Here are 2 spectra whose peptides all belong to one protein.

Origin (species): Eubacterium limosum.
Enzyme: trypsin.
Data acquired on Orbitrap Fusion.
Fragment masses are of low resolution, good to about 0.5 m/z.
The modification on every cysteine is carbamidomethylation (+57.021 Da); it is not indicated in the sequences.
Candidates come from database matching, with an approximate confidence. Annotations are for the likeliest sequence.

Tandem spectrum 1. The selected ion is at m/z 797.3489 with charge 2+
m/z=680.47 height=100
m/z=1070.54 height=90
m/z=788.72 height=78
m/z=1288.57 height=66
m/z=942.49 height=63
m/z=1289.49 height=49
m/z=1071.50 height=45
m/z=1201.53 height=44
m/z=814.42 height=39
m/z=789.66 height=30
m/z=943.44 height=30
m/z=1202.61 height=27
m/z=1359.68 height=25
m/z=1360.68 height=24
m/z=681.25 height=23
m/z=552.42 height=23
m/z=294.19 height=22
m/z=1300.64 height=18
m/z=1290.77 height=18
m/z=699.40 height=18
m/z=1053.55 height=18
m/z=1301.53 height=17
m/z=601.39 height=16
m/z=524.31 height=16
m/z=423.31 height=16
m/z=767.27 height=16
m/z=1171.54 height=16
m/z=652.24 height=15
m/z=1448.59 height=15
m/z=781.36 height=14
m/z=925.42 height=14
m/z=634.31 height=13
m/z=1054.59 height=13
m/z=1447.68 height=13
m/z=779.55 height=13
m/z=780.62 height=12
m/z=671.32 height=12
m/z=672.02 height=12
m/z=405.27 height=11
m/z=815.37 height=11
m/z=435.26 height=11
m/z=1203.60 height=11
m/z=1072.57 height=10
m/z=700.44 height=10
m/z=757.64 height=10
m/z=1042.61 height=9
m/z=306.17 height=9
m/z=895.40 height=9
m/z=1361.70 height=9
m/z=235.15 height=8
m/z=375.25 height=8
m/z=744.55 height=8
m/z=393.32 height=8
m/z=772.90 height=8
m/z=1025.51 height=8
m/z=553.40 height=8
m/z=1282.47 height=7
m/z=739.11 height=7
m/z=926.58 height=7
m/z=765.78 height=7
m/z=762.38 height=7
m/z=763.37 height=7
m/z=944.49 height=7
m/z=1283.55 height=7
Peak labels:
| m/z | ion |
|---|---|
| 294.19 | y2 +FK |
| 423.31 | y3 +E |
| 552.42 | y4 +E |
| 699.40 | y5 +F |
| 814.42 | y6 +D |
| 942.49 | y7 +Q |
| 1070.54 | y8 +Q |
| 1201.53 | y9 +M |
| 601.39 | y9^2 |
| 1288.57 | y10 +S |
| 1359.68 | y11 +A |
| 680.47 | y11^2 |
| 235.15 | b2 +YA |
| 306.17 | b3 +A |
| 393.32 | b4 +S |
| 524.31 | b5 +M |
| 652.24 | b6 +Q |
| 895.40 | b8 +QD |
| 1042.61 | b9 +F |
| 1171.54 | b10 +E |
| 1300.64 | b11 +E |
| 1447.68 | b12 +F |
| 405.27 | y3-H2O |
| 925.42 | y7-NH3 |
| 1053.55 | y8-NH3 |
| 375.25 | b4-H2O |
| 634.31 | b6-H2O |
| 762.38 | b7-H2O |
| 1025.51 | b9-NH3 |
| 1282.47 | b11-H2O |
| 788.72 | parent-H2O^2 |
| 553.40 | y4 13C |
| 700.44 | y5 13C |
| 815.37 | y6 13C |
| 926.58 | y7-NH3 13C |
| 943.44 | y7 13C |
| 1054.59 | y8-NH3 13C |
| 1071.50 | y8 13C |
| 1202.61 | y9 13C |
| 1289.49 | y10 13C |
| 1301.53 | b11 13C |
| 1360.68 | y11 13C |
Peptide call: YAASMQQDFEEFK
Est. probability: 99%

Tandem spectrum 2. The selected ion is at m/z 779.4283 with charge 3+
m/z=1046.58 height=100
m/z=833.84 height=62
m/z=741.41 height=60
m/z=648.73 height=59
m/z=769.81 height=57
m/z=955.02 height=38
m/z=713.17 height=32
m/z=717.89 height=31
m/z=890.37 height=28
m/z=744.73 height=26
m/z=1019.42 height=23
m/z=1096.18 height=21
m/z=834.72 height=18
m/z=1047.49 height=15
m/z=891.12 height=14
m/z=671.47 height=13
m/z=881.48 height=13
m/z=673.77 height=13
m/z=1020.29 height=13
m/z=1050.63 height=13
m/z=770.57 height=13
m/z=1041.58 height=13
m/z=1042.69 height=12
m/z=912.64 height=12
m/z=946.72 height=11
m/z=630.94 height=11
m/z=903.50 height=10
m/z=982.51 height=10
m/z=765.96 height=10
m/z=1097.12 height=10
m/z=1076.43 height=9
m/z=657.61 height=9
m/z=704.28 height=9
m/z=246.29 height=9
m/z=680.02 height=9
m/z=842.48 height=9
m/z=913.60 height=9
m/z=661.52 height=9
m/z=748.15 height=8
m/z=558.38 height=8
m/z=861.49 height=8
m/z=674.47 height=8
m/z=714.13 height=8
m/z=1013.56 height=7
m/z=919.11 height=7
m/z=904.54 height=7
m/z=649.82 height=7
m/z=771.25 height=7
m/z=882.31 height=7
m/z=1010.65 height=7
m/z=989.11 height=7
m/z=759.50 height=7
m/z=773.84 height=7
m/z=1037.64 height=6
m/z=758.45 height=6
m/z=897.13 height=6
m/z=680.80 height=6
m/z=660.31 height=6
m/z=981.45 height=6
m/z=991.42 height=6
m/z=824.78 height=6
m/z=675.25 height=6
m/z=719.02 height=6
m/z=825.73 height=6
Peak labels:
| m/z | ion |
|---|---|
| 246.29 | y2 +VK |
| 842.48 | y7 |
| 648.73 | y11^2 |
| 713.17 | y12^2 +E |
| 769.81 | y13^2 +I |
| 833.84 | y14^2 +K |
| 890.37 | y15^2 +L |
| 955.02 | y16^2 +E |
| 1019.42 | y17^2 +E |
| 680.02 | y17^3 |
| 717.89 | y18^3 +L |
| 741.41 | y19^3 +A |
| 558.38 | b5 |
| 671.47 | b6 +L |
| 912.64 | b8 +KI |
| 1041.58 | b9 +E |
| 748.15 | b13^2 |
| 773.84 | parent-H2O^3 |
| 913.60 | b8 13C |
Peptide call: DALEELKIEPVTRPELQEVK
Est. probability: 99%

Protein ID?
Trigger factor (tig, A0ABT5UNS9).

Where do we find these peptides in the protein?
DALEELKIEPVTRPELQEVK (78-97), YAASMQQDFEEFK (385-397).

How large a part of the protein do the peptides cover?
33 of 428 residues (8%).